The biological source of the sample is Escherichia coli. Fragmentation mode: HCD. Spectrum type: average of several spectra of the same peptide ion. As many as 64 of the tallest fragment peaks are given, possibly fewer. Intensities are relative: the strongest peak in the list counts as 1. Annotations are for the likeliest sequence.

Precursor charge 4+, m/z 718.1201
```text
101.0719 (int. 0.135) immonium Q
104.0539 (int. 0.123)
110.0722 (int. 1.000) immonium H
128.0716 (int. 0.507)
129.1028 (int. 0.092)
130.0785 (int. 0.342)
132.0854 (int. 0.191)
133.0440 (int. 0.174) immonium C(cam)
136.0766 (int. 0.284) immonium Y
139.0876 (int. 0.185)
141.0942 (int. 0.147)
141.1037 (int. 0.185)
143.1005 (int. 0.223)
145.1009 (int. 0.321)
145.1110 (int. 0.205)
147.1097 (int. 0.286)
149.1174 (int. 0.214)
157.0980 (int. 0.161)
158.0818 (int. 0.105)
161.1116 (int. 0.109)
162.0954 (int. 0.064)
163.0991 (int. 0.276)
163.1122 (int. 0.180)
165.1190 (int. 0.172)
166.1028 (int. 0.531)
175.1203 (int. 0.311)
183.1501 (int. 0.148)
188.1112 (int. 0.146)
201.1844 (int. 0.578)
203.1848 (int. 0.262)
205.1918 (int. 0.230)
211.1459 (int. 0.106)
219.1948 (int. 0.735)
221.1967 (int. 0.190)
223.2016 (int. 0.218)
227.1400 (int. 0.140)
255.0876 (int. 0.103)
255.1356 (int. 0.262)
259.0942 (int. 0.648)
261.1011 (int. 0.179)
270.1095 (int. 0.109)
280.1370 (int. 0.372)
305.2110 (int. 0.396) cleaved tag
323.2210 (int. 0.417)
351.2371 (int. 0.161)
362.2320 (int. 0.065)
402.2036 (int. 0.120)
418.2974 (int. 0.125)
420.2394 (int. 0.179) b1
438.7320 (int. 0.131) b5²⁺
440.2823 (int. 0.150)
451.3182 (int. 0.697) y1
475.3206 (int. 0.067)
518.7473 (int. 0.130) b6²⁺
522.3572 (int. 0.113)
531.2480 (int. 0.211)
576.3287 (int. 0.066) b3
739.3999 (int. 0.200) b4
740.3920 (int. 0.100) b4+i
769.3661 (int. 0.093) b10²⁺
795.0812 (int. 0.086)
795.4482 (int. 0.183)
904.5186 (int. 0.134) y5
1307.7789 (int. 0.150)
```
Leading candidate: (itraq8)-DGVYHC(cam)LIC(cam)DAPLFHSQTK(itraq8) [fairly confident, 90%]
Matched intensity: 25%
Backbone bonds with an ion: 8 of 18
Organism: Escherichia coli
Order not fixed by the main ion series: G2-V3, L7-D10, A11-F14, H15-T18